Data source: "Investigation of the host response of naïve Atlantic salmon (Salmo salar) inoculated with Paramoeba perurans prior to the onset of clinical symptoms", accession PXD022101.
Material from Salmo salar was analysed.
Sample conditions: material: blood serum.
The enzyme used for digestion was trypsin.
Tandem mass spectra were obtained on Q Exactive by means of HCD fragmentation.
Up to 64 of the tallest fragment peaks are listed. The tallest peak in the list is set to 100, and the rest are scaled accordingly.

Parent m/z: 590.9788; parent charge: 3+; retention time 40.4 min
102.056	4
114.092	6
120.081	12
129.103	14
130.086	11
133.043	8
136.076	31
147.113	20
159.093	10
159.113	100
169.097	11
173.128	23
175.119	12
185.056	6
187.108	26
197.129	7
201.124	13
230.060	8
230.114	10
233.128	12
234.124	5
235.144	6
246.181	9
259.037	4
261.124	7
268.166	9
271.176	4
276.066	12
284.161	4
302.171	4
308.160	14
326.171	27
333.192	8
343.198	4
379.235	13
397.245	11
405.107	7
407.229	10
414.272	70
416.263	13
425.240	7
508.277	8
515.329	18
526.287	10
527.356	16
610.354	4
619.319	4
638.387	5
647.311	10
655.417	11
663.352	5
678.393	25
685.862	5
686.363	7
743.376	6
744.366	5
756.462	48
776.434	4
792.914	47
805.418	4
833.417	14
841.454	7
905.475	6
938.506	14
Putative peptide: SVVDRFEPYYVQIR
Posterior probability: 99%
Modifications: none
Elemental formula: C82H123N21O23
Calculated mass: 1769.9101 Da
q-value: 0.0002
Organism: Salmo salar
Neutral mass: 1769.915 Da
Order not fixed by the main ion series: S1-V2, R5-E7, Q12-I13
What each peak is: 159.11 -> a2; 792.91 -> y12^2; 136.08 -> immonium Y; 187.11 -> b2; 678.39 -> y5; 515.33 -> y4; 938.51 -> y7; 833.42 -> b7; 416.26 -> y3; 175.12 -> y1; 120.08 -> immonium F; 233.13 -> int. PY-28; 169.10 -> b2-18; 268.17 -> b3-18; 686.36 -> b6-18; 261.12 -> int. PY; 841.45 -> y6; 743.38 -> y11^2; 685.86 -> y10^2; 805.42 -> a7; 271.18 -> y2-17; 102.06 -> immonium E